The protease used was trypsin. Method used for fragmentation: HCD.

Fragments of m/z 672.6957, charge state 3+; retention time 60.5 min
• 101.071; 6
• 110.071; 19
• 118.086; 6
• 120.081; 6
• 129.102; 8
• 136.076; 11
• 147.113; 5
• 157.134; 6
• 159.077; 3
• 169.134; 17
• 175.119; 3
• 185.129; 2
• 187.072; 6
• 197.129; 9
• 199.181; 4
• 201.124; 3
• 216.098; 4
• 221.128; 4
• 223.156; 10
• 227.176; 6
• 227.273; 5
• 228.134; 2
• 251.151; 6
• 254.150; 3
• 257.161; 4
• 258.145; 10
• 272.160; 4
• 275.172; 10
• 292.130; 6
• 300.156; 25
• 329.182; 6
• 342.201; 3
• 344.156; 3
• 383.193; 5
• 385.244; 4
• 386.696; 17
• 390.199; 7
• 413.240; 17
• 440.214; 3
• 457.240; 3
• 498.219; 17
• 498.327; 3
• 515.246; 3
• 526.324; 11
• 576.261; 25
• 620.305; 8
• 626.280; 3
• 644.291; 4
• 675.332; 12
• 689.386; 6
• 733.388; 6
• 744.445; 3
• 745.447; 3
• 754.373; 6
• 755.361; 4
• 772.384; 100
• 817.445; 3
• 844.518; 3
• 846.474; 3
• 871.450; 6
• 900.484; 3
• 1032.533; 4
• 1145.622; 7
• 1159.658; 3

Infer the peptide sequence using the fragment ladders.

In neutral form, the 3+ precursor at m/z 672.6957 has a mass of 2015.065 Da.

y ladder, read from the C-terminal end, beginning with water plus a proton (19.018):
y1 147.113: +128.095 = K
y2 275.172: +128.059 = Q
y3 390.199: +115.027 = D
y(n) 576.261: +186.062 = a gap that fits W, or A + D, or E + G (order open)
y(n) 675.332: +99.071 = V
y(n) 772.384: +97.052 = P
y(n) 871.450: +99.066 = V
End of the y ladder to MH+: 1144.62 = residues not identified by this step

Reading the b ions from the N-terminus, with a proton (1.007) as the start:
b(n) 187.072: +186.065 = a gap that fits W, or A + D, or E + G (order open)
b(n) 300.156: +113.084 = L/I
b(n) 413.240: +113.084 = L/I
b(n) 526.324: +113.084 = L/I
b(n) 689.386: +163.062 = Y
b(n) 817.445: +128.059 = Q
b(n) 1032.533: +215.088 = a gap that fits N + T, or Q + S (order open)
b(n) 1145.622: +113.089 = L/I

What the steps support is [gap 186.065]LLLYQ[gap 215.088]LVPV[gap 186.062]DQK; they leave the rest open. L stands for leucine or isoleucine, which have the same mass.

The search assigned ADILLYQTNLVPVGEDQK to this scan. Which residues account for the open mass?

186.065 Da is AD, whose residues add up to 186.064.
215.088 Da is TN, whose residues add up to 215.091.
186.062 Da is GE, whose residues add up to 186.064.
Total: 2015.058 Da calculated, 2015.065 Da from the precursor.

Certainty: 0.99
Interpreted peaks: 772.384 [y7], 576.261 [y5], 300.156 [b3], 386.696 [y7^2], 498.219 [int. PVGED], 169.134 [int. VP-CO], 413.240 [b4], 675.332 [y6], 526.324 [b5], 136.076 [immonium Y], 258.145 [y2-NH3], 275.172 [y2], 197.129 [int. VP], 129.102 [y1-H2O], 390.199 [y3], 1145.622 [b10], 227.176 [int. IL], 292.130 [int. YQ], 871.450 [y8], 101.071 [immonium Q], 689.386 [b6], 187.072 [b2], 754.373 [y7-H2O], 329.182 [int. TNL], 383.193 [int. PVGE], 147.113 [y1], 272.160 [a3], 257.161 [y2-H2O], 199.181 [int. IL-CO], 1032.533 [b9], 216.098 [int. TN], 385.244 [a4], 755.361 [y7-NH3], 457.240 [int. QTNL], 344.156 [int. QTN], 254.150 [int. PVG], 817.445 [b7], 626.280 [int. PVGEDQ], 342.201 [int. DIL], 900.484 [b8-H2O], 498.327 [a5], 159.077 [a2], 228.134 [int. NL]